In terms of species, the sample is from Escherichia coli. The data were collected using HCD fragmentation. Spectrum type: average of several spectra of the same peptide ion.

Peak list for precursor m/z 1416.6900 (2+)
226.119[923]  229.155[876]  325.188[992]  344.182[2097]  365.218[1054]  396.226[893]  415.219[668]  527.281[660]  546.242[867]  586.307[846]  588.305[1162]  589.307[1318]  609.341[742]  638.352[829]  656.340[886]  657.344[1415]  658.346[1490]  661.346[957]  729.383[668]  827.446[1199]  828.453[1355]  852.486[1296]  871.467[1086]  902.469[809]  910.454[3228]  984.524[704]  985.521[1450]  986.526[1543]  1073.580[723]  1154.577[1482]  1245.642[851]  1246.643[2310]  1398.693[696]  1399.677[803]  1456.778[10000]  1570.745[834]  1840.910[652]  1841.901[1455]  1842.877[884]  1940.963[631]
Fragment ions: 871.47 -> y7, 985.52 -> y8 +N, 1398.69 -> y11 +HEF, 1570.75 -> y13 +GN[Deamidated], 1841.90 -> y16 +GTL, 1940.96 -> y17 +V, 1245.64 -> b12-NH3, 986.53 -> y8 M+1, 1399.68 -> y11 M+1, 1842.88 -> y16 M+1
Suggested sequence: ALNTLDYTVGTLGN[Deamidated]HEFNYGLDYLK
P(correct): 75%
Not ruled out: ALNTLDYTVGTLGNHEFN[Deamidated]YGLDYLK, 15%
Same sequence; the site is what is uncertain.
From protein: 2',3'-cyclic-nucleotide 2'-phosphodiesterase/3'-nucleotidase (cpdB, P08331); Species: Escherichia coli